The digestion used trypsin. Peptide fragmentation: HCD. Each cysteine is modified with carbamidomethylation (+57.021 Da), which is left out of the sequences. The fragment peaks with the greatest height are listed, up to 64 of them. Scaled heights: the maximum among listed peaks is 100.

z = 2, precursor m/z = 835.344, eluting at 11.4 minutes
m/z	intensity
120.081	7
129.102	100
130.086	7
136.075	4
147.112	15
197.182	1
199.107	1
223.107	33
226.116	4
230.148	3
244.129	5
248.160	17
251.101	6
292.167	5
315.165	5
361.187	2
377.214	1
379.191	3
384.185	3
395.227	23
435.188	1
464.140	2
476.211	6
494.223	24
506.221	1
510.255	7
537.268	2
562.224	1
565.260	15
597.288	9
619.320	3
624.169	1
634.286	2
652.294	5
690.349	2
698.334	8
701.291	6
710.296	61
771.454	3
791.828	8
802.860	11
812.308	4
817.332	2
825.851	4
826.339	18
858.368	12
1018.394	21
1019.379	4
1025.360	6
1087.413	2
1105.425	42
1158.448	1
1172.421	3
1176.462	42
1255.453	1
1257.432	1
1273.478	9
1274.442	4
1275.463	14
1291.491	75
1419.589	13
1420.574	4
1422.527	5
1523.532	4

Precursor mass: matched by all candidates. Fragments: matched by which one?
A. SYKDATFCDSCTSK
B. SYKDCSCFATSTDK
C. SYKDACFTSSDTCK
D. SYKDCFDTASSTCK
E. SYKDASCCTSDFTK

Option E, SYKDASCCTSDFTK. Matched b and y ions per candidate: 11 for A, 9 for B, 11 for C, 10 for D and 20 for E.

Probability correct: 99%
Marked peaks: 147.112: y1 | 248.160: y2 | 395.227: y3 | 510.255: y4 | 597.288: y5 | 698.334: y6 | 858.368: y7 | 1018.394: y8 | 1105.425: y9 | 1176.462: y10 | 1291.491: y11 | 1419.589: y12 | 710.296: y12²⁺ | 791.828: y13²⁺ | 251.101: b2 | 494.223: b4 | 565.260: b5 | 652.294: b6 | 1275.463: b11 | 1422.527: b12 | 129.102: y1-H2O | 130.086: y1-NH3 | 230.148: y2-H2O | 377.214: y3-H2O | 1087.413: y9-H2O | 1158.448: y10-H2O | 1273.478: y11-H2O | 701.291: y12-H2O²⁺ | 361.187: b3-H2O | 476.211: b4-H2O | 634.286: b6-H2O | 223.107: a2 | 537.268: a5 | 826.339: precursor-H2O²⁺ | 244.129: int(KD) | 292.167: int(YK) | 315.165: int(KDA) | 120.081: F immonium | 136.075: Y immonium